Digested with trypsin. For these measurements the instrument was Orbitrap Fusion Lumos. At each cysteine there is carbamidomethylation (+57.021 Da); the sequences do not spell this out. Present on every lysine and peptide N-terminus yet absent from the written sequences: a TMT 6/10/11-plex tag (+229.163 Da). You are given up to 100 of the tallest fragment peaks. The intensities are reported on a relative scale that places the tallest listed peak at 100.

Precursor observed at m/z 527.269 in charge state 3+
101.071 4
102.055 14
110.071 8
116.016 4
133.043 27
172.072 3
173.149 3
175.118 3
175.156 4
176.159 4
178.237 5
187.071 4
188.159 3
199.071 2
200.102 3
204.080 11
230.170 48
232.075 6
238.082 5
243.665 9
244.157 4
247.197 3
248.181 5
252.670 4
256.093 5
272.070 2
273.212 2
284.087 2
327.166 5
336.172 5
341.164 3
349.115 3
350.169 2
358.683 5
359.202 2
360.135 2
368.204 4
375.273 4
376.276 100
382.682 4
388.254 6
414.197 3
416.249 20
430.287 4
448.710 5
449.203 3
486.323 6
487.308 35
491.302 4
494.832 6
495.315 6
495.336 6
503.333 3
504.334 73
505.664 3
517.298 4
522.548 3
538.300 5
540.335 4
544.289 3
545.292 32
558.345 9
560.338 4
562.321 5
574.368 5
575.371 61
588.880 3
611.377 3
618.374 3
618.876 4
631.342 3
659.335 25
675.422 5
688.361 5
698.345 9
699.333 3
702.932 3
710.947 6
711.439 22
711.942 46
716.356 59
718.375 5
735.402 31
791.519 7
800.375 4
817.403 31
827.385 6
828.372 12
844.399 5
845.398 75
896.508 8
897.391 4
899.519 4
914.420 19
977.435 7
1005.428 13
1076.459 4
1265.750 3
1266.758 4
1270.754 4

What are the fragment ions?
y1 +K	376.28
y2 +Q	504.33
y2++	252.67
y3 +A	575.37
y4 +C	735.40
y4++	368.20
b1 +W	416.25
b2 +E	545.29
b3 +N	659.34
b4 +G	716.36
b5 +E	845.40
b6 +C	1005.43
b7 +A	1076.46
y2-H2O	486.32
y2-NH3	487.31
y2-NH3++	244.16
y3-NH3	558.35
y4-NH3	718.38
b4-H2O	698.35
b4-NH3	699.33
b5-H2O	827.39
b5-NH3	828.37
a1	388.25
a2	517.30
a3	631.34
a4	688.36
a5	817.40
a6	977.44
int. NG	172.07
int. GE	187.07
int. AQ	200.10
int. CA-CO	204.08
int. CA	232.08
int. CAQ	360.14
Imm-Q	101.07
Imm-E	102.06
Imm-C(cam)	133.04
intact tag	230.17

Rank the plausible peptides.
WENGECAQK
Match probability: 99%